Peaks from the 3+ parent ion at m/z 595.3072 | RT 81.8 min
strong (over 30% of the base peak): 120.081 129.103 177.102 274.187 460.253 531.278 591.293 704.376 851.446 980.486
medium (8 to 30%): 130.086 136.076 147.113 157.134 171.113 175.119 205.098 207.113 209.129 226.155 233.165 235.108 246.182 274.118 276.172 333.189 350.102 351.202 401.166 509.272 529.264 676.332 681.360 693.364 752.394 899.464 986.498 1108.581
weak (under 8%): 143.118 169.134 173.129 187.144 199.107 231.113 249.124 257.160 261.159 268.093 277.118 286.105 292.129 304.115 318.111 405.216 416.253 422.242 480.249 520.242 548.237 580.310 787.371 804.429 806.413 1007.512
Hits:
#1 KPTSDFKEFLMGEVR	0.99
Mods: none | Chemical formula: C80H126N20O24S | Bonds covered: 10 of 14 | Neutral mass: 1782.900 Da | Order not fixed by the main ion series: K1-P2, T3-D5, G12-E13
Marked peaks: immonium F (120.081) | y1 (175.119) | b4-NH3 2+ (199.107) | b2-NH3 (209.129) | b2 (226.155) | int(FL-CO) (233.165) | int(EF-CO) (249.124) | y2-NH3 (257.160) | int(FL) (261.159) | y2 (274.187) | int(FK) (276.172) | int(EF) (277.118) | int(TSD-H2O) (286.105) | int(TSD) (304.115) | int(MGE) (318.111) | int(PTSD) (401.166) | int(FKE) (405.216) | y4 (460.253) | int(DFKE) (520.242) | b5 (529.264) | int(PTSDF) (548.237) | y5 (591.293) | b6 (676.332) | y6 (704.376) | b7 (804.429) | y7 (851.446) | y8 (980.486) | y9 (1108.581)

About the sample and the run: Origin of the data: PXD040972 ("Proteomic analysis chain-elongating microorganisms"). Sample details: organism: Clostridium kluyveri-dominated enrichment culture; material: cell pellet; medium: mineral medium. The digesting enzyme was trypsin. For these measurements the instrument was Q Exactive and fragmentation was done by HCD.